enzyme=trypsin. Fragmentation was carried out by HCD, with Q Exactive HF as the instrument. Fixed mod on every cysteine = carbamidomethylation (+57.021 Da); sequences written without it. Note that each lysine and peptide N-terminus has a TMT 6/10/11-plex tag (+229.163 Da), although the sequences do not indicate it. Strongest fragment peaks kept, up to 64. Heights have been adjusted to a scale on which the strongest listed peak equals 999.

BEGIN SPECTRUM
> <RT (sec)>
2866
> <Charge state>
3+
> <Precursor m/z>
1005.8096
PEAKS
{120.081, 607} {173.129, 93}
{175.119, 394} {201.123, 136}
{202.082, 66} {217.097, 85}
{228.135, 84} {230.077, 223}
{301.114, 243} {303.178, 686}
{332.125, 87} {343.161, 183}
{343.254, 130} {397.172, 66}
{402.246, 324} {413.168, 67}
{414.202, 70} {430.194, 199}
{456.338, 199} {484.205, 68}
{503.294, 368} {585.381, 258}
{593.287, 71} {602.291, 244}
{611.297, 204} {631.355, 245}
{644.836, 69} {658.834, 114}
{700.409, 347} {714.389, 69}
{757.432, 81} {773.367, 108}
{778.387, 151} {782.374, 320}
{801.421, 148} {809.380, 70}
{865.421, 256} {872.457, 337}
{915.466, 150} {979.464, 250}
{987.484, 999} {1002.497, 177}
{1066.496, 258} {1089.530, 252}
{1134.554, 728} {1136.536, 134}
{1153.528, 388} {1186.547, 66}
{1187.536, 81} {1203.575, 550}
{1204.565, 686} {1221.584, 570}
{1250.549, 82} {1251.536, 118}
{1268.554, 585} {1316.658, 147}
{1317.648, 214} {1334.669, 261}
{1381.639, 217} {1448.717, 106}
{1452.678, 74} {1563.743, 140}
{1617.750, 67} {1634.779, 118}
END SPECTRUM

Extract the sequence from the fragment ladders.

Charge 3+ and m/z 1005.8096 put the neutral mass of the precursor at 3014.407 Da.

y series, read from the C-terminus, starting from water plus a proton (19.018):
y1 175.119: +156.101 = R
y2 303.178: +128.059 = Q
y3 402.246: +99.068 = V
y4 503.294: +101.048 = T
y5 631.355: +128.061 = Q
y6 778.387: +147.032 = M(+15.99)
y7 865.421: +87.034 = S
y8 979.464: +114.043 = N
y9 1066.496: +87.032 = S
y10 1153.528: +87.032 = S
y11 1268.554: +115.026 = D
y12 1381.639: +113.085 = L/I
y13 1452.678: +71.039 = A
Delta (MH+ - last y): 1562.74 = an unassigned stretch

Starting from a proton (1.007), the b series reads from the N-terminus:
b1 343.254: +342.247 = L/I with the terminal +229.16
b2 456.338: +113.084 = L/I
b3 585.381: +129.043 = E
b4 700.409: +115.028 = D
b5 757.432: +57.023 = G
b6 872.457: +115.025 = D
b7 987.484: +115.027 = D
b8 1134.554: +147.070 = F
b9 1221.584: +87.030 = S
b10 1334.669: +113.085 = L/I
b11 1448.717: +114.048 = N
b12 1563.743: +115.026 = D
b13 1634.779: +71.036 = A

Result: LLEDGDDFSLNDALDSSNSM(+15.99)QTVQR, 3014.398 Da (calculated). Note that the steps do not separate L from I.

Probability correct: 99%
Ion assignments: 120.081 immonium F; 173.129 SL-CO internal; 175.119 y1; 201.123 SL internal; 202.082 SN internal; 228.135 LN internal; 230.077 ND internal; 301.114 NDA internal; 303.178 y2; 343.161 LND internal; 343.254 b1; 402.246 y3; 430.194 SLND internal; 456.338 b2; 503.294 y4; 585.381 b3; 631.355 y5; 700.409 b4; 714.389 y6-CH4SO; 757.432 b5; 778.387 y6; 801.421 y7-CH4SO; 865.421 y7; 872.457 b6; 915.466 y8-CH4SO; 979.464 y8; 987.484 b7; 1002.497 y9-CH4SO; 1066.496 y9; 1089.530 y10-CH4SO; 1134.554 b8; 1153.528 y10; 1203.575 b9-H2O; 1221.584 b9; 1250.549 y11-H2O; 1251.536 y11-NH3; 1268.554 y11; 1316.658 b10-H2O; 1317.648 y12-CH4SO; 1334.669 b10; 1381.639 y12; 1448.717 b11; 1452.678 y13; 1563.743 b12; 1617.750 b13-NH3; 1634.779 b13